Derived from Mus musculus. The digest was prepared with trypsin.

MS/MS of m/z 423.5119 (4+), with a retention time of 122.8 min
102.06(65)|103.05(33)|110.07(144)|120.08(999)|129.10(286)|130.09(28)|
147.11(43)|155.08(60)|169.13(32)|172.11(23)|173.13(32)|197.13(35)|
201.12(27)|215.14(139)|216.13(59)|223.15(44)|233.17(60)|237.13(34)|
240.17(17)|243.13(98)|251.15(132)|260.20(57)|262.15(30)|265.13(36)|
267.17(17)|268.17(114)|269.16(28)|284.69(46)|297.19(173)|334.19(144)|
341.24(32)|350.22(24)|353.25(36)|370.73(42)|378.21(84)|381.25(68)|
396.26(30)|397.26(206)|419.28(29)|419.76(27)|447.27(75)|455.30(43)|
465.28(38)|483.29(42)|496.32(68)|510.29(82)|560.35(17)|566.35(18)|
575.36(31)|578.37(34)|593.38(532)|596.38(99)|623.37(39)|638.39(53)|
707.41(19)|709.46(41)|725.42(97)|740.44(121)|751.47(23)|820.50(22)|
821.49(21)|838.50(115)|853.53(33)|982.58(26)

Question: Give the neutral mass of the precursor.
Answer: (m/z − 1.00728) × 4 = 1690.018 Da.

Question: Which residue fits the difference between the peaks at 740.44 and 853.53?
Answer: The residue matching the gap of 113.09 is leucine or isoleucine (L/I), residue mass 113.08.

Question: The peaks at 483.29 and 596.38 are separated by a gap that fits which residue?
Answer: The residue mass of leucine or isoleucine (L/I) is 113.08, which matches the gap of 113.09.

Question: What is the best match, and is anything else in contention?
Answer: LSKPGLLELFPVHLK
Confidence in the match: 0.99
Competing matches: none

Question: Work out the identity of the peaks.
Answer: 120.08 [imm. F], 593.38 [y5+], 129.10 [y1-H2O+], 397.26 [y3+], 297.19 [y5++], 110.07 [imm. H], 334.19 [int PVH], 215.14 [int LE-CO], 251.15 [int HL], 740.44 [y6+], 838.50 [b8+], 268.17 [int PGL], 596.38 [b6+], 243.13 [int LE], 510.29 [int PGLLE], 447.27 [int PVHL], 381.25 [int PGLL], 496.32 [y4+], 102.06 [imm. E], 155.08 [int PG], 216.13 [int SK], 260.20 [y2+], 223.15 [int HL-CO], 455.30 [a5+], 147.11 [y1+], 483.29 [b5+], 370.73 [y6++], 709.46 [b7+], 623.37 [int PGLLEL], 465.28 [b5-H2O+], 197.13 [int PV], 578.37 [b6-H2O+], 237.13 [int VH], 853.53 [y7+], 169.13 [int PV-CO], 173.13 [a2+], 396.26 [int KPGL], 130.09 [y1-NH3+], 419.76 [b8++], 201.12 [b2+], 982.58 [y8+], 350.22 [int VHL], 820.50 [b8-H2O+], 707.41 [b13-H2O++]